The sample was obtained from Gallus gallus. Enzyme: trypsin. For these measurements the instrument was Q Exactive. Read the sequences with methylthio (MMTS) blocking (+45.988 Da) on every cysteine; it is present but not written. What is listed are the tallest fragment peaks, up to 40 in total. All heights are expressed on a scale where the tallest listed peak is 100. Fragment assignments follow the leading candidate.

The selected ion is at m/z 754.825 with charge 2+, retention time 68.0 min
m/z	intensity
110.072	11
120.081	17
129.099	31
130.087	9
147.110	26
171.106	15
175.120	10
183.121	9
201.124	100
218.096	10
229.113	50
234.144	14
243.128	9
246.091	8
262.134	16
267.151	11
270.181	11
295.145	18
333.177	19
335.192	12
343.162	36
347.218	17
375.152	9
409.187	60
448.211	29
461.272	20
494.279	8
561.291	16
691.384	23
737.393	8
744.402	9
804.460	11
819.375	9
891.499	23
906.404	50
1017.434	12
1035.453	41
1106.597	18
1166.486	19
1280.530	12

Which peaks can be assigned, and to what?
333.177 is y3, 448.211 is y4, 561.291 is y5, 819.375 is y7, 906.404 is y8, 1035.453 is y9, 1166.486 is y10, 1280.530 is y11, 343.162 is b3, 130.087 is y1-NH3, 1017.434 is y9-H2O, 201.124 is a2, 218.096 is internal-NM-CO, 246.091 is internal-NM

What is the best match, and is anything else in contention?
DLNMESEEIDADK (prob. 0.99)